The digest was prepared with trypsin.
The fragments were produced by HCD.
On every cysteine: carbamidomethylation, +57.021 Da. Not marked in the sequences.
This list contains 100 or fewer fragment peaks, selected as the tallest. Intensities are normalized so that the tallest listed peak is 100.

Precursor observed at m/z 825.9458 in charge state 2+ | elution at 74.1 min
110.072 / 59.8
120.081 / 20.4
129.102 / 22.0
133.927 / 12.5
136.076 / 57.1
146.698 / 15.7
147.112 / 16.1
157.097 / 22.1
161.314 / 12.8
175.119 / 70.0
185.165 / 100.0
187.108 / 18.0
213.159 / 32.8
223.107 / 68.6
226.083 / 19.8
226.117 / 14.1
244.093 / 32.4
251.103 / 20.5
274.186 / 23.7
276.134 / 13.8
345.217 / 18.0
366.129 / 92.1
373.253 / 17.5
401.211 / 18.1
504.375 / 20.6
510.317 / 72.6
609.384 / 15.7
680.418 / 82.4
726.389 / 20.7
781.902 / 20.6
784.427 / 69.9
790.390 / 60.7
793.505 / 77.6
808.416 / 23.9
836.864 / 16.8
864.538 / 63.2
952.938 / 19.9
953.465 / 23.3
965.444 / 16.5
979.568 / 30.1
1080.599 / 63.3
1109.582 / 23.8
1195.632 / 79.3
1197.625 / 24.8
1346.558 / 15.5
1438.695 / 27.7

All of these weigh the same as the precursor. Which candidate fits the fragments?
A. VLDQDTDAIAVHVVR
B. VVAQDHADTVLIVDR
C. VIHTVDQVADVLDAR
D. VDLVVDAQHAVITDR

Choice A, VLDQDTDAIAVHVVR. Number of matched b and y ions: 12 for A, 1 for B, 2 for C and 1 for D.

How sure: high
What each peak is:
m/z 110.072: Imm-H
m/z 175.119: y1
m/z 185.165: a2
m/z 213.159: b2
m/z 244.093: internal-DQ
m/z 274.186: y2
m/z 373.253: y3
m/z 510.317: y4
m/z 609.384: y5
m/z 680.418: y6
m/z 793.505: y7
m/z 864.538: y8
m/z 953.465: b9-18
m/z 979.568: y9
m/z 1080.599: y10
m/z 1195.632: y11